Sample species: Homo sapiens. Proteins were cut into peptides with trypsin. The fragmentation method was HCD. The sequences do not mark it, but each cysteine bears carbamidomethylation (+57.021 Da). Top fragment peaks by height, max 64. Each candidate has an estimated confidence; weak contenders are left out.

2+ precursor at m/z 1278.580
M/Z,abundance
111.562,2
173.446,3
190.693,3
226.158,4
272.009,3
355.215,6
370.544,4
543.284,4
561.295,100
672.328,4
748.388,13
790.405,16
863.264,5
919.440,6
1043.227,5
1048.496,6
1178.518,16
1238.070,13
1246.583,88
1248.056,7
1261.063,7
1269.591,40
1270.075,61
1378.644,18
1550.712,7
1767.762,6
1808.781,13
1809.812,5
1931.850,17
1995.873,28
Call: KPFM[+15.9949]LDEEGDTQTEETQPSETK [90%]
Mods: oxidation on M4 | Formula: C106H166N26O45S | Calculated mass: 2555.1221 Da | Bond coverage: 8 of 21 | Protein match: Eukaryotic translation initiation factor 2 subunit 2 (EIF2S2, P20042) | Organism: Homo sapiens
Fragment annotation:
| m/z | ion |
|---|---|
| 561.295 | y5 |
| 790.405 | y7 |
| 919.440 | y8 |
| 1048.496 | y9 |
| 1378.644 | y12 |
| 1550.712 | y14 |
| 1808.781 | y16 |
| 226.158 | b2 |
| 748.388 | b6 |
| 1178.518 | b10 |
| 1995.873 | b17 |
| 543.284 | y5-H2O |
| 672.328 | y6-NH3 |
| 355.215 | b3-H2O |
| 1246.583 | parent-CH4SO^2+ |
| 1269.591 | parent-H2O^2+ |
| 1270.075 | parent-NH3^2+ |